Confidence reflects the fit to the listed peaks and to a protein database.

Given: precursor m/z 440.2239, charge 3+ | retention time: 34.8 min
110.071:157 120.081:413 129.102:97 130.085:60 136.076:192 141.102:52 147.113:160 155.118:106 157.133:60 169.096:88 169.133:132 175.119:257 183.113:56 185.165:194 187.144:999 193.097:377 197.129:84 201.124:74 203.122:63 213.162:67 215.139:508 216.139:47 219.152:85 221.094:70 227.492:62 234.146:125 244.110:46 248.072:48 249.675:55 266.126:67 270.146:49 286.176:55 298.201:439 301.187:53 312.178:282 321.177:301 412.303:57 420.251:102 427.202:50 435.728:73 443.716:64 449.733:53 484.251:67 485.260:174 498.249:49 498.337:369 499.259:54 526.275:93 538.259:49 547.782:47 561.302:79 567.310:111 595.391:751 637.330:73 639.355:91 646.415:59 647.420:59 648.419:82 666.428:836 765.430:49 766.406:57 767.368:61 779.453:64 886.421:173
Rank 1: GYLVSC(cam)LVDHR (99%)
Calculated mass: 1317.6500 Da
Mass error: -0.1 ppm
Explained intensity: 19%
Bond coverage: 7 of 10
Source protein: Golgi apparatus protein 1 (GLG1, A0AAA9SE43)
Protein's organism: Bos taurus
Residues whose order the peaks leave open: G1-Y2, L3-V4, S5-C6
Ion assignments: imm(H) 110.07, imm(Y) 136.08, y1 175.12, a2 193.10, b2 221.09, y2 312.18, y3 427.20, y7(2+) 443.72, y8-H2O(2+) 484.25, y4 526.28, y5 639.36, y7 886.42
Probably mixed in: TLAPPLLR (2+), giving b2 215.14, b3 286.18, y4 498.34, y5 595.39, y6 666.43

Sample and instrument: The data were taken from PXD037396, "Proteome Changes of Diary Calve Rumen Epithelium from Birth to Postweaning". The sample derives from Bos taurus. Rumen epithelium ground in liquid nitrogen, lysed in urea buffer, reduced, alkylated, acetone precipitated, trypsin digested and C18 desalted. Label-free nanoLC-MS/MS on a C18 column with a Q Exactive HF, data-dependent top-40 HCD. Sample details: strain: Holstein; material: rumen epithelium. Cleaved with trypsin. Acquired on Q Exactive HF with HCD.